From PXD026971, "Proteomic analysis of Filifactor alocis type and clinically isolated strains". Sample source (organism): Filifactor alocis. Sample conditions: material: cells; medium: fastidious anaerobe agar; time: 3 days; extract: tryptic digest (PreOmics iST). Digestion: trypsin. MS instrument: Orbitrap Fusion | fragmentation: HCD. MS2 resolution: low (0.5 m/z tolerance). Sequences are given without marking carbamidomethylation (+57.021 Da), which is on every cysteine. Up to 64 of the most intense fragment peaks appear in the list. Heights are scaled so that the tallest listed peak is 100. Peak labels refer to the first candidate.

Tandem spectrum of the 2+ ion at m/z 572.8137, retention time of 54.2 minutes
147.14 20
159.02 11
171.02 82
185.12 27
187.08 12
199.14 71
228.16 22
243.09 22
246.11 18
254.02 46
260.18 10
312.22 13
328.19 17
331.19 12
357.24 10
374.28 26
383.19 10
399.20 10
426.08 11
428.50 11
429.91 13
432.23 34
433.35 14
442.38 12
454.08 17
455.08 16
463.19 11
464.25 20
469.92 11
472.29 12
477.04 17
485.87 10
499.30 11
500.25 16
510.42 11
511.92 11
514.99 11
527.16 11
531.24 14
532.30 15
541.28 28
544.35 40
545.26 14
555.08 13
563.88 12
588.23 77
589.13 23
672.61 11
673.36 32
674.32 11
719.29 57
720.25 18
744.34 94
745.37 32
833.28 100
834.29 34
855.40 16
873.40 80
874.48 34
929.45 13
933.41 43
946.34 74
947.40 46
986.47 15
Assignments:
833.28	y8
171.02	a2
588.23	y6
946.34	y9
199.14	b2
719.29	y7
947.40	y9 iso1
432.23	y4
834.29	y8 iso1
589.13	y6 iso1
228.16	y2-H2O
720.25	y7 iso1
246.11	y2
531.24	y5
312.22	b3
563.88	parent-H2O++
426.08	b4
Best candidate: VVINMGVGEAR
Estimated probability: 0.95
Modified residues: none
Molecular formula: C48H85N15O15S
Mass error: +5.1 ppm
Organism: Filifactor alocis
Measured neutral mass: 1143.613 Da
Order taken from the database: G8-E9, A10-R11